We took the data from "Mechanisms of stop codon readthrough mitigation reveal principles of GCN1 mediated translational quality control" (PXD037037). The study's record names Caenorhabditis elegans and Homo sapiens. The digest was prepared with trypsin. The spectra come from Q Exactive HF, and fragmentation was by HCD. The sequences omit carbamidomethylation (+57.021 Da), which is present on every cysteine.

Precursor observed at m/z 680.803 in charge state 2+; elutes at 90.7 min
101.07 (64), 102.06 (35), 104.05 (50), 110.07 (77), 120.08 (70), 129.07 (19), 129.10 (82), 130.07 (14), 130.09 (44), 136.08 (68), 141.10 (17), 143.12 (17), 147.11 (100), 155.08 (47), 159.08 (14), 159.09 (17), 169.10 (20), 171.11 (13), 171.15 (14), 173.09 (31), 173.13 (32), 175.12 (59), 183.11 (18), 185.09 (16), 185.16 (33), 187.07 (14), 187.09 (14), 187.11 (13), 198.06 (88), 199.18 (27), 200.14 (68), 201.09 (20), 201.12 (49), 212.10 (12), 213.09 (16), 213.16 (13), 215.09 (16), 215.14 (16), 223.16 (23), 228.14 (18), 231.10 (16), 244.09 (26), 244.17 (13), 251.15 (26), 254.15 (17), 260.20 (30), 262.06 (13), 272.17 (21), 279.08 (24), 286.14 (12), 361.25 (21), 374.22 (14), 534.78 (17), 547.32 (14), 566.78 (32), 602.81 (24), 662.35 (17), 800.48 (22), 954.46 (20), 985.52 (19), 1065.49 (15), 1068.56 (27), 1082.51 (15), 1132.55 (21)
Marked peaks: 147.11: y1 +K; 260.20: y2 +L; 361.25: y3 +T; 547.32: y4 +W; 954.46: y7 +DEY; 1082.51: y8 +Q; 279.08: b2 +MM[Oxidation]; 129.10: y1-H2O; 130.09: y1-NH3; 1065.49: y8-NH3; 215.09: b2-CH4SO; 101.07: imm Q; 102.06: imm E; 104.05: imm M; 136.08: imm Y; 159.09: imm W
Sequences that fit:
1. MM[Oxidation]QDEYWTLK | fair, 70%
2. M[Oxidation]MQDEYWTLK | speculative, 25%
Protein match: Lupus La protein (ssb-1, O01806)
Species: Caenorhabditis elegans